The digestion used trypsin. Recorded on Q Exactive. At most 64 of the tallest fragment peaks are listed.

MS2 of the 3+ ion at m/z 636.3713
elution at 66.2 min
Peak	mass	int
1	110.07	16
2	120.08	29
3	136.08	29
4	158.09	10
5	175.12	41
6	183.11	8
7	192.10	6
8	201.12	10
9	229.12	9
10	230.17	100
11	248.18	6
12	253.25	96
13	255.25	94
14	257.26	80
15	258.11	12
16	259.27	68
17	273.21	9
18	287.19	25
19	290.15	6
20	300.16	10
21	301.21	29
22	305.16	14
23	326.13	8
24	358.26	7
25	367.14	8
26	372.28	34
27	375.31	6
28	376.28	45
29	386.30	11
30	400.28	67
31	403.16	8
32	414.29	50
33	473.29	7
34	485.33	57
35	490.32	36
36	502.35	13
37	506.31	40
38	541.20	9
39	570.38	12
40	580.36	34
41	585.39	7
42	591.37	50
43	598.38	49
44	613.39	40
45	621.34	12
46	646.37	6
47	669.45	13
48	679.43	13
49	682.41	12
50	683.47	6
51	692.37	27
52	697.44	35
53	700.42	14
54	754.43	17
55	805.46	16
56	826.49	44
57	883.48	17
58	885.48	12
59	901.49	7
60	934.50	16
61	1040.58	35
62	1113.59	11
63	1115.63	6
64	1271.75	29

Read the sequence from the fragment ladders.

The precursor's neutral mass is 1906.092 Da, given m/z 636.3713 and charge 3+.

The y series is read from the C-terminus and starts from water plus a proton (19.018):
y1 376.28: +357.26 = K(+229.16)
y2 490.32: +114.04 = N
y3 591.37: +101.05 = T
y4 754.43: +163.06 = Y
Delta mass, final y ion to intact peptide (MH+): 1152.67 = a stretch that the mass alone does not identify

b ladder as read from the N-terminus, with a proton (1.007) as the base:
b1 287.19: +286.18 = G with the terminal +229.16
b2 400.28: +113.09 = L/I
b4 598.38: +198.10 = a gap consistent with P + T
b5 697.44: +99.06 = V
b6 826.49: +129.05 = E
b8 1040.58: +214.09 = a gap consistent with D + V

Given the precursor mass, the b ion at 1040.58 and the y ion at 754.43 break bonds that are 113.10 apart: L/I

Reading, N- to C-terminus: [+229.1629]-GL<gap 198.10>VE<gap 214.09>LYTNK[+229.1629] (unresolved stretches are given as masses). Any L could be I.

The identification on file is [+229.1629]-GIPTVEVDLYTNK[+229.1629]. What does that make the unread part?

- PT: calculated 198.100, observed 198.10
- VD: calculated 214.095, observed 214.09
The whole peptide comes to 1906.082 Da, against 1906.092 measured.

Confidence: 0.99
Marked peaks: y1 = 376.28, y2 = 490.32, y3 = 591.37, y4 = 754.43, b1 = 287.19, b2 = 400.28, b4 = 598.38, b5 = 697.44, b6 = 826.49, b8 = 1040.58, y1-H2O = 358.26, y2-NH3 = 473.29, b4-H2O = 580.36, b5-H2O = 679.43, a2 = 372.28, a4 = 570.38, a5 = 669.45, immonium Y = 136.08, cleaved tag = 230.17
Probable co-eluting peptide: [+229.1629]-AIAQSNSAEIADALFR (3+), giving y1 = 175.12, b2 = 414.29, b3 = 485.33, y4 = 506.31, b4 = 613.39, y5 = 621.34, y6 = 692.37, b5 = 700.42, y7 = 805.46, b7 = 901.49, y8 = 934.50